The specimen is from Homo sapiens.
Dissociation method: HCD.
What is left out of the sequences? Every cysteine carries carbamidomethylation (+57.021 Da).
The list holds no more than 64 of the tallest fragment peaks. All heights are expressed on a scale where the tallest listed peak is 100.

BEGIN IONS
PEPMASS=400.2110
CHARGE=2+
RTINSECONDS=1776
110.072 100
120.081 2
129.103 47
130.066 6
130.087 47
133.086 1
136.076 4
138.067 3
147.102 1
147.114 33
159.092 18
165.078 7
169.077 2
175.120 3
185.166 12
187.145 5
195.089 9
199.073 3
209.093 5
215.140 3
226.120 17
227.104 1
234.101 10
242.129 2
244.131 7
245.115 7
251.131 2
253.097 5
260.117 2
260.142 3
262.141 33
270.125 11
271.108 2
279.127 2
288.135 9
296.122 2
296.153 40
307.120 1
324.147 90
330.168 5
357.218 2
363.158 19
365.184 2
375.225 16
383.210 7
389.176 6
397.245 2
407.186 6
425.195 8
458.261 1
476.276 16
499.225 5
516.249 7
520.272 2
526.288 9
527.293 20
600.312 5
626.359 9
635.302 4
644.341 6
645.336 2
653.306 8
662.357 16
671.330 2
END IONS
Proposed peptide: HWTLDK (confidence 99%)
PTMs: none; Elemental formula: C37H54N10O10; Calculated mass: 798.4024 Da; Explained intensity: 74%; Bonds covered: 5 of 5
Identified fragments:
110.072	imm(H)
129.103	y1-H2O
130.087	y1-NH3
147.114	y1
159.092	imm(W)
187.145	internal-TL-CO
215.140	internal-TL
244.131	y2-H2O
245.115	y2-NH3
260.142	internal-WT-CO
262.141	y2
270.125	internal-WT-H2O
288.135	internal-WT
296.153	a2
324.147	b2
330.168	internal-TLD
357.218	y3-H2O
375.225	y3
407.186	b3-H2O
425.195	b3
458.261	y4-H2O
476.276	y4
516.249	internal-WTLD
520.272	b4-H2O
635.302	b5-H2O
644.341	y5-H2O
645.336	y5-NH3
653.306	b5
662.357	y5